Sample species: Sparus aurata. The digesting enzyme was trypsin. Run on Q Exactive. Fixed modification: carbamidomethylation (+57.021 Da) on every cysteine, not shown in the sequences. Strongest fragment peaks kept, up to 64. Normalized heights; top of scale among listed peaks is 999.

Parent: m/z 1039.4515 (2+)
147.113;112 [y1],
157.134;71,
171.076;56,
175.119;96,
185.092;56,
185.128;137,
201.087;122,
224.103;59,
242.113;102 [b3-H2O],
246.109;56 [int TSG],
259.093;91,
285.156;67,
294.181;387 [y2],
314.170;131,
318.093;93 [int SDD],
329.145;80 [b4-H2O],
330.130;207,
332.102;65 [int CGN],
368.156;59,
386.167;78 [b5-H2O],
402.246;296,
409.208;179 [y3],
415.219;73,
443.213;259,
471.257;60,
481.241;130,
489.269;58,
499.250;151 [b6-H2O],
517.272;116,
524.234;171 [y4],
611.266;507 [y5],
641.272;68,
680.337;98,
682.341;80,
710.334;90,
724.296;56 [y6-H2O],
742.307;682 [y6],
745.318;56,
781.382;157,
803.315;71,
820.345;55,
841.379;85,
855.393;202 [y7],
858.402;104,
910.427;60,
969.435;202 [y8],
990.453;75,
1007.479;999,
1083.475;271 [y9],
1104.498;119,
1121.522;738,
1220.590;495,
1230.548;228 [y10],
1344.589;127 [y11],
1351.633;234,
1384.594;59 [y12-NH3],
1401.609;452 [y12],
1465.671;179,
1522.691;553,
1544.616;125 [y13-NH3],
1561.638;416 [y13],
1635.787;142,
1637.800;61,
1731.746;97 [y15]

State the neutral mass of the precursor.
2076.888 Da, i.e. (m/z − 1.00728) × 2.

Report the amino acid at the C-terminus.
Lysine (K).

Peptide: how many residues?
The peptide is 19 residues long.

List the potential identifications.
GTTSGLCGNFNNIMSDDFK [near certain, 99%]
Probable co-eluting peptide: IAEELGNMVNPETYDNIR [z=2] - 175.119 y1, 185.128 b2, 314.170 b3, 402.246 y3, 443.213 b4, 517.272 y4, 680.337 y5, 781.382 y6, 858.402 b8, 910.427 y7, 1007.479 y8, 1121.522 y9, 1220.590 y10, 1351.633 y11, 1465.671 y12, 1522.691 y13, 1635.787 y14